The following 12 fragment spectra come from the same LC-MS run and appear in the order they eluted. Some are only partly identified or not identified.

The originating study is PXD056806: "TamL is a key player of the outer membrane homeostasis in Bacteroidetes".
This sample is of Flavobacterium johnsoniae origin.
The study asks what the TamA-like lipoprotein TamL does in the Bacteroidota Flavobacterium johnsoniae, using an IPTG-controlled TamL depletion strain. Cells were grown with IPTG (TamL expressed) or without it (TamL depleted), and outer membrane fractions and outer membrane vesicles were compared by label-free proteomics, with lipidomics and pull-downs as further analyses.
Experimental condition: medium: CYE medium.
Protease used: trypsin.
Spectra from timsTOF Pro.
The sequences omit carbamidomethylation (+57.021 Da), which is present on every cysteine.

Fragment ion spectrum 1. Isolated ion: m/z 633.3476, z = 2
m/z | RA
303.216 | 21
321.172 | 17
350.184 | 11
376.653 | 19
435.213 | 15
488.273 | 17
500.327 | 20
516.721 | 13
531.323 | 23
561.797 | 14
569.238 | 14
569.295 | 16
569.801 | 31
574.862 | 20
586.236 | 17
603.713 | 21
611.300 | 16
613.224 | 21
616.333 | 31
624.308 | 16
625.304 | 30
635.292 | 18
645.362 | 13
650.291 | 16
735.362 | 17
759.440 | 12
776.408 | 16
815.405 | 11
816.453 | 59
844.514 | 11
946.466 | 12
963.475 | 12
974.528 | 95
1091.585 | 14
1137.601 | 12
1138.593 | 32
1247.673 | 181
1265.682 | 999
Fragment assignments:
* 1265.682 = parent
* 974.528 = y9
* 816.453 = y7
* 531.323 = y4
* 303.216 = y2
* 735.362 = b7
* 569.295 = y10²⁺
* 1091.585 = b10
* 759.440 = y6
* 1137.601 = y10
* 963.475 = b9
* 946.466 = b9-NH3
Proposed sequence: KYGTGIDVEKR
Reliability: secure, 99%
Precursor error: +2.4 ppm
Cleavages seen: 7 of 10

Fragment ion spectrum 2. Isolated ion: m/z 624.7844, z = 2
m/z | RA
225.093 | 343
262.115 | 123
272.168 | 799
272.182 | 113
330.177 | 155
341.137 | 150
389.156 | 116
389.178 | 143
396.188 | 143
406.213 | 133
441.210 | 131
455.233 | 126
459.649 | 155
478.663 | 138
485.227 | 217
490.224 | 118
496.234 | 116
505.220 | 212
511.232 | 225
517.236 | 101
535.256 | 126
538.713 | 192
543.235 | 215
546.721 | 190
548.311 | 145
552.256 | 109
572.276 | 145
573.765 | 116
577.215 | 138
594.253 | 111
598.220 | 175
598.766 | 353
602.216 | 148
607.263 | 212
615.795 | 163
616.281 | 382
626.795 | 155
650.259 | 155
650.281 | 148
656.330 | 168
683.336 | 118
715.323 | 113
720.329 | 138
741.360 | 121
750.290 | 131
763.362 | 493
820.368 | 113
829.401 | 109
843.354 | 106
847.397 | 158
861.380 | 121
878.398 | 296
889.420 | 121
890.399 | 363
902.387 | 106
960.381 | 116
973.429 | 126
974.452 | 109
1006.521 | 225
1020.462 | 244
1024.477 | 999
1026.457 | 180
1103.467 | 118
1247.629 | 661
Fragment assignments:
* 1024.477 = y8
* 763.362 = y6
* 616.281 = parent-NH3²⁺
* 650.281 = y5
* 572.276 = y9-H2O²⁺
* 389.178 = y3-NH3
* 406.213 = y3
* 535.256 = y4
* 843.354 = b7
* 517.236 = y4-H2O
Proposed sequence: SHFNLDEQMK
Reliability: secure, 99%
Precursor error: -5.0 ppm
Cleavages seen: 5 of 9

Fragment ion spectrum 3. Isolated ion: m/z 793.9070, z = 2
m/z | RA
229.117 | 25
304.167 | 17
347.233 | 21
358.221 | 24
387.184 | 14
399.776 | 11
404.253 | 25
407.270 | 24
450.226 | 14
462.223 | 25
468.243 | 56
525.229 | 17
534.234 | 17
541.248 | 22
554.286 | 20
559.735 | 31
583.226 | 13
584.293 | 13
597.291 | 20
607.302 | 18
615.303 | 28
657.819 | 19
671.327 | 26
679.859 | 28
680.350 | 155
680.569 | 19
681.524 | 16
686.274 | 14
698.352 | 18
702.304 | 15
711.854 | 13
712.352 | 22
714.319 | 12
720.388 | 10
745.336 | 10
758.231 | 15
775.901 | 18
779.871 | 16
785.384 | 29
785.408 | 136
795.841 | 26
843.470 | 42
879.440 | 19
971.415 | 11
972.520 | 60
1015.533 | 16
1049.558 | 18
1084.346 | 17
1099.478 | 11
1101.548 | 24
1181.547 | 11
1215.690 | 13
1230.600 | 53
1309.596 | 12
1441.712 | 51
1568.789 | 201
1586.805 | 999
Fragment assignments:
* 1586.805 = parent
* 972.520 = y8
* 468.243 = b4-H2O
* 1230.600 = y10
* 843.470 = y7
* 785.384 = parent-NH3²⁺
* 615.303 = b5
* 679.859 = y11²⁺
* 671.327 = y11-NH3²⁺
* 229.117 = b2
* 1101.548 = y9
* 407.270 = y3
* 712.352 = b12-NH3²⁺
* 597.291 = b5-H2O
* 607.302 = y10-NH3²⁺
* 525.229 = b9-H2O²⁺
* 534.234 = b9²⁺
* 711.854 = b12-H2O²⁺
* 1309.596 = b11-H2O
* 720.388 = y12-H2O²⁺
Proposed sequence: EVKEEEGEHIFIK
Reliability: secure, 99%
Precursor error: +0.4 ppm
Cleavages seen: 7 of 12

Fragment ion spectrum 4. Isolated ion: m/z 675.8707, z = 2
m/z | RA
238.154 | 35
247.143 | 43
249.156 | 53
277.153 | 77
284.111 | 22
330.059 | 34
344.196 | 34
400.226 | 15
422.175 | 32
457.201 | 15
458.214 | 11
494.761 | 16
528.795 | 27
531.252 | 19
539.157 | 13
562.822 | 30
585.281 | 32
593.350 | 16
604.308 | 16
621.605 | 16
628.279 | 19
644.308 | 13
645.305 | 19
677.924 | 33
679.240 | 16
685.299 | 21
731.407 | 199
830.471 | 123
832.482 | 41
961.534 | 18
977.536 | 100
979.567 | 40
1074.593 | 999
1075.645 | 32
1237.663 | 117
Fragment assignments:
* 1074.593 = y10
* 731.407 = y7
* 830.471 = y8
* 1237.663 = y11
* 977.536 = y9
* 277.153 = b2
* 249.156 = a2
* 247.143 = internal FV
* 344.196 = internal PFV
* 528.795 = y10-H2O²⁺
Proposed sequence: IYPFVGENGVKK
Reliability: probable, 90%
Precursor error: -5.5 ppm
Cleavages seen: 5 of 11

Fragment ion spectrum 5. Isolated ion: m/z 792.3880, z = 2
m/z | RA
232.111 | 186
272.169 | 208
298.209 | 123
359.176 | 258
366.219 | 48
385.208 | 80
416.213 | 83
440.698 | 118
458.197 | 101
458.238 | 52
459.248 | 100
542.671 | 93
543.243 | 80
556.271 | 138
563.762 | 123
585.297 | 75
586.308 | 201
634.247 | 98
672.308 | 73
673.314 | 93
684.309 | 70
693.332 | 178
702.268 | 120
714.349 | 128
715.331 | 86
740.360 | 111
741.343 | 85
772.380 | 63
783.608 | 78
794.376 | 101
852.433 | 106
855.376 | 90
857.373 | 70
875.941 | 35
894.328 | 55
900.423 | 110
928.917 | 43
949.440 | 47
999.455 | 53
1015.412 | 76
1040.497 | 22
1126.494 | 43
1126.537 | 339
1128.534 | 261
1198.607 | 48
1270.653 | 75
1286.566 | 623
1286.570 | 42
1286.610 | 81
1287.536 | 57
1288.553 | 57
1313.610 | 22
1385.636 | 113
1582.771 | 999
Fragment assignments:
* 1126.537 = y10
* 359.176 = internal VVC
* 272.169 = y2
* 693.332 = y12²⁺
* 714.349 = y6
* 298.209 = b3
* 563.762 = y10²⁺
* 1385.636 = y12
* 852.433 = b8-H2O
* 585.297 = y5
* 684.309 = y12-H2O²⁺
* 458.238 = b4
* 1286.570 = y11
Proposed sequence: VVVCPTDVEPTDPR
Reliability: probable, 90%
Precursor error: -2.9 ppm
Cleavages seen: 6 of 13

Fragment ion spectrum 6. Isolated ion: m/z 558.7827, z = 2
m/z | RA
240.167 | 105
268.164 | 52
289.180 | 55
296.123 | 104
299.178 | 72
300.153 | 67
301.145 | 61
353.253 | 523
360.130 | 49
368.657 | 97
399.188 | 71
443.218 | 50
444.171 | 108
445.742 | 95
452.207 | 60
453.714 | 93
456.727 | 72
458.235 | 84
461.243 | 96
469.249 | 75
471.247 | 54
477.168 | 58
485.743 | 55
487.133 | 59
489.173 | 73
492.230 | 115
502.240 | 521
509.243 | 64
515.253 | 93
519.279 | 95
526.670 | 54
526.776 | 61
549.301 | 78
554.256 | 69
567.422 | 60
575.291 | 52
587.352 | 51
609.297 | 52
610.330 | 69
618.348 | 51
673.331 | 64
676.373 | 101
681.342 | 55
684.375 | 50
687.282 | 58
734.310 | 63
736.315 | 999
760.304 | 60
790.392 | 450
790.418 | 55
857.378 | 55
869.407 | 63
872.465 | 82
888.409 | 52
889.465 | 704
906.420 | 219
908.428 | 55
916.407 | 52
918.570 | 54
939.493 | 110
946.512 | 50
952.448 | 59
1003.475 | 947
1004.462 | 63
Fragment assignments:
* 736.315 = y6
* 1003.475 = y9
* 502.240 = y9²⁺
* 906.420 = y8
* 492.230 = y4
* 240.167 = a3
* 368.657 = y6²⁺
* 453.714 = y8²⁺
* 869.407 = b8
* 952.448 = b9-H2O
* 268.164 = b3
* 888.409 = y8-H2O
Proposed sequence: LPGIPM[+15.9949]DETK
Reliability: secure, 99%
Precursor error: -2.2 ppm
Cleavages seen: 6 of 9

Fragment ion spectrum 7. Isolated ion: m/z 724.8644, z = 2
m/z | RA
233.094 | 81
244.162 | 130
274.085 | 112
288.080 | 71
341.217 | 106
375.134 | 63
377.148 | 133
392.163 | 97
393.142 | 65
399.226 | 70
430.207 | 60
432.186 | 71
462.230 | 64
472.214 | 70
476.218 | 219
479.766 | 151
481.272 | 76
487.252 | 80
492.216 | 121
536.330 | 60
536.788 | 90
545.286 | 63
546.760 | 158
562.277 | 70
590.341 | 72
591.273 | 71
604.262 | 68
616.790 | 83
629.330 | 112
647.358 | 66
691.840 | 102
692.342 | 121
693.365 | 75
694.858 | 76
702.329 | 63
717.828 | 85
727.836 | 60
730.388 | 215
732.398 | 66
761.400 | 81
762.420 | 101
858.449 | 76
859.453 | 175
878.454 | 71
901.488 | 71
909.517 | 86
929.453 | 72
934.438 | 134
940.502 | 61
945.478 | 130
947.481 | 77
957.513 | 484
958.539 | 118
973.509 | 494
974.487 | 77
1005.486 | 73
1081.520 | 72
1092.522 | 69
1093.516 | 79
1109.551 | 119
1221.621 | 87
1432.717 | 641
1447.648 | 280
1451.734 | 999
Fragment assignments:
* 973.509 = y9
* 476.218 = b5
* 377.148 = b4
* 762.420 = y7
* 536.788 = y10²⁺
* 909.517 = y9-CH4SO
* 233.094 = b2
* 487.252 = y9²⁺
Proposed sequence: TMGSVPNVGLM[+15.9949]AQK
Reliability: favoured, 80%
Lower-ranked matches: TM[+15.9949]GSVPNVGLMAQK (outside chance, 10%)
The peaks do not settle the modification site.

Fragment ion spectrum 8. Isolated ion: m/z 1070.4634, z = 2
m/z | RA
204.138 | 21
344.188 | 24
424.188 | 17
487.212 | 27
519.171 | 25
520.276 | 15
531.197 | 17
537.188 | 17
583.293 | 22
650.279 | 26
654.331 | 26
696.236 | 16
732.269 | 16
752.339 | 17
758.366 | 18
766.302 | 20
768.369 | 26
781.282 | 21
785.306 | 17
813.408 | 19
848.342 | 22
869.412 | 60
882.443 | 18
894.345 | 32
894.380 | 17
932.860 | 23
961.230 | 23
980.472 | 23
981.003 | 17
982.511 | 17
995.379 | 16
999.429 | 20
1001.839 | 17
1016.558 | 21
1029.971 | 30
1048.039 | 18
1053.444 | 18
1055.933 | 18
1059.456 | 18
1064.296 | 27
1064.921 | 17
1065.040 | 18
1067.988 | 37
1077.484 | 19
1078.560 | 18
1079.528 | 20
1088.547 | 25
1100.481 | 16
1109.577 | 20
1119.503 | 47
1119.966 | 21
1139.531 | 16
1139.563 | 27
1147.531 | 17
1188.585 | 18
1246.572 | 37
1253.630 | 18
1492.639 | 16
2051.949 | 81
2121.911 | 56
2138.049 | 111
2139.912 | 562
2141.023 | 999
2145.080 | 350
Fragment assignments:
* 2139.912 = parent
* 869.412 = y8
* 1246.572 = y11
* 894.345 = b8
* 487.212 = b5
* 650.279 = b6
* 654.331 = y6
* 768.369 = y7
* 583.293 = y5
* 204.138 = y2
* 995.379 = b9
Proposed sequence: GSNLDYDETFETNATMFGK
Reliability: probable, 90%
Precursor error: +0.9 ppm
Cleavages seen: 9 of 18

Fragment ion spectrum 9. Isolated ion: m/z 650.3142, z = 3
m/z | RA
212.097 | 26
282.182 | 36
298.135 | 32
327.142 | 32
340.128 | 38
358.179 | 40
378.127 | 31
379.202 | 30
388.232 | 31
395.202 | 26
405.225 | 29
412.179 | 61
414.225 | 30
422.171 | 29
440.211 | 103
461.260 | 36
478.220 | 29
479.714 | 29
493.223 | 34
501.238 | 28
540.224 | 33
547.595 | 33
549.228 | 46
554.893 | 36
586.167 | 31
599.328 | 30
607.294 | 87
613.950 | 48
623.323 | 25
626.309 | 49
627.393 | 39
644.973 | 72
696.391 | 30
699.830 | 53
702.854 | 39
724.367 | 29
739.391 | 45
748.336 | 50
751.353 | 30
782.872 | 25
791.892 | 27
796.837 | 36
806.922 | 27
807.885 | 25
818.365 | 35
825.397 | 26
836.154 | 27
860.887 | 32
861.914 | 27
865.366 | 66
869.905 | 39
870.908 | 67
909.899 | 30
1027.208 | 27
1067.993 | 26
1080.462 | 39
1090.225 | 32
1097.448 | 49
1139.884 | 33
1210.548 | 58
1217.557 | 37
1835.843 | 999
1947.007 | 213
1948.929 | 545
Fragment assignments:
* 1835.843 = y16
* 1948.929 = parent
* 440.211 = b4
* 1210.548 = y10
* 748.336 = y6
* 626.309 = internal PNDISV
* 1097.448 = y9
* 549.228 = y9²⁺
* 739.391 = b7
* 869.905 = y15²⁺
* 540.224 = y9-H2O²⁺
* 860.887 = y15-H2O²⁺
* 378.127 = internal FDD
* 909.899 = y16-NH3²⁺
Proposed sequence: IPNDISVISFDDHDSFK
Reliability: probable, 90%
Precursor error: -0.3 ppm
Cleavages seen: 6 of 16

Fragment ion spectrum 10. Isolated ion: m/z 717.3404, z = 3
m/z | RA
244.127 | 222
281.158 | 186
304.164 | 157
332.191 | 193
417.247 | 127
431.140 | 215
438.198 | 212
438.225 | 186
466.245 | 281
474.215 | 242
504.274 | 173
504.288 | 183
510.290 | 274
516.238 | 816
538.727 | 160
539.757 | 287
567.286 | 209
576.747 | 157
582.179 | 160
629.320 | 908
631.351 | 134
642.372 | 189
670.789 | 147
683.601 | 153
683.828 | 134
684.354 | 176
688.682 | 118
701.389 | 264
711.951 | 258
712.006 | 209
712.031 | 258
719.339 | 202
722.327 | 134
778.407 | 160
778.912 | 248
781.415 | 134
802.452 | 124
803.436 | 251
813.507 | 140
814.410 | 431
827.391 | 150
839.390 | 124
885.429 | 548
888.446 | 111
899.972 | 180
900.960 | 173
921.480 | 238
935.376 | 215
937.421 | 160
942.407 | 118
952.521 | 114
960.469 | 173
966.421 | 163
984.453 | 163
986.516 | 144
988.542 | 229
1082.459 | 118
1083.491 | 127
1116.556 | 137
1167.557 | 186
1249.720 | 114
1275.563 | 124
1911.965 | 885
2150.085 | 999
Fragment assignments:
* 629.320 = y5
* 516.238 = y4
* 885.429 = y8
* 814.410 = y7
* 431.140 = internal DEDA
* 332.191 = b3
* 1167.557 = y11-NH3
* 966.421 = b8
* 304.164 = y2
Proposed sequence: LFAFDQDEDALANALPDER
Reliability: probable, 90%
Precursor error: +1.4 ppm
Cleavages seen: 7 of 18

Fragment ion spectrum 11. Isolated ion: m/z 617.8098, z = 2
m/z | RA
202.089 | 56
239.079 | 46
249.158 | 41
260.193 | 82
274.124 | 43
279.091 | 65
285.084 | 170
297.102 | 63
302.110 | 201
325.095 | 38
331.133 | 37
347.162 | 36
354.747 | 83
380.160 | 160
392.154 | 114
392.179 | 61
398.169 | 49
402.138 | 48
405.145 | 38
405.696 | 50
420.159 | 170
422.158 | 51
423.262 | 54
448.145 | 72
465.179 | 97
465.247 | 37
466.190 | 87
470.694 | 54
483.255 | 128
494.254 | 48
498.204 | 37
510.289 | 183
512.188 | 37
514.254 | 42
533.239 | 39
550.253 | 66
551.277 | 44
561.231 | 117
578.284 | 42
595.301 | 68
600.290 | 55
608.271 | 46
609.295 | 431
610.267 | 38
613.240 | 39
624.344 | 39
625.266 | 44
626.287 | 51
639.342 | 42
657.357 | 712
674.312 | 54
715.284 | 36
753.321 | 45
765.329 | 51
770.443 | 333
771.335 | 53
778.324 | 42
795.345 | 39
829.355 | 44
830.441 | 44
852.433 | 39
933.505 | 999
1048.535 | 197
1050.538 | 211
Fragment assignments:
* 933.505 = y7
* 657.357 = y5
* 609.295 = parent-NH3²⁺
* 770.443 = y6
* 302.110 = b2
* 1048.535 = y8
* 510.289 = y4
* 380.160 = internal FSY-H2O
* 465.179 = b3
* 260.193 = y2
* 392.179 = internal DYI
* 423.262 = y3
* 398.169 = internal FSY
* 639.342 = y5-H2O
Proposed sequence: WDYIFSYIK
Reliability: secure, 99%
Precursor error: -1.6 ppm
Cleavages seen: 7 of 8

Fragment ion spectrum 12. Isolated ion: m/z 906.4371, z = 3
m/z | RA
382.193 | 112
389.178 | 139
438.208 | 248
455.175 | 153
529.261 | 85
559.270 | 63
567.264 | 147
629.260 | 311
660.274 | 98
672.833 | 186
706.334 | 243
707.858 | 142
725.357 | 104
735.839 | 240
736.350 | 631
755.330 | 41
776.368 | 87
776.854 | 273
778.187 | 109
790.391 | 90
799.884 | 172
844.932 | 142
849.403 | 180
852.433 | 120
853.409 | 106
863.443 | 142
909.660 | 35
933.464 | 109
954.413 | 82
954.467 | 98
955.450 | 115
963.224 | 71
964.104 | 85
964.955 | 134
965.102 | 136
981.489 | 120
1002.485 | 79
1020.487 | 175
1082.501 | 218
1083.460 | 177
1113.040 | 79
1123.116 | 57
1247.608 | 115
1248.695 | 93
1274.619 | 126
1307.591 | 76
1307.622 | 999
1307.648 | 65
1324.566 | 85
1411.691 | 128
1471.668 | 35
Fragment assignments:
* 1307.622 = y11
* 735.839 = y12²⁺
* 1082.501 = y9
* 849.403 = y14²⁺
* 1020.487 = b8
* 799.884 = y13²⁺
* 852.433 = y7
* 955.450 = y16-H2O²⁺
* 1247.608 = b10
* 790.391 = b6
* 1002.485 = b8-H2O
Proposed sequence: LYAQQWTEVQYPQETQYDLTGR
Reliability: probable, 90%
Precursor error: +4.6 ppm
Cleavages seen: 7 of 21